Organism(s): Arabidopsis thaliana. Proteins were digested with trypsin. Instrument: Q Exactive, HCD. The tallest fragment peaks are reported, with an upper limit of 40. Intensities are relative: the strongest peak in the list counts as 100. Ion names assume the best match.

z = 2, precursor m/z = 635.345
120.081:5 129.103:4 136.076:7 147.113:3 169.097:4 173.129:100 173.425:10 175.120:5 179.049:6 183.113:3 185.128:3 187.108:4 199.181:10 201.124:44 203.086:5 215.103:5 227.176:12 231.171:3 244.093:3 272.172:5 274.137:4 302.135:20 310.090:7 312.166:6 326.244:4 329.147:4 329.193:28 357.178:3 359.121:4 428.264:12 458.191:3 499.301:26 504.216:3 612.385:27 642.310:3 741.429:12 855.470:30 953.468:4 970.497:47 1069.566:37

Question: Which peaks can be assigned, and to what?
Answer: 173.13 is a2, 175.12 is y1, 183.11 is b2-H2O, 185.13 is internal LA, 187.11 is internal VD-CO, 201.12 is b2, 215.10 is internal VD, 244.09 is internal NE, 272.17 is y2, 312.17 is y3-NH3, 329.15 is internal VDN, 329.19 is y3, 357.18 is internal NEL, 359.12 is internal DNE, 428.26 is y4, 458.19 is internal VDNE, 499.30 is y5, 612.39 is y6, 741.43 is y7, 855.47 is y8, 953.47 is y9-NH3, 970.50 is y9, 1069.57 is y10

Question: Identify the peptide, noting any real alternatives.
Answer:
1. SIVDNELAVGPR | 99%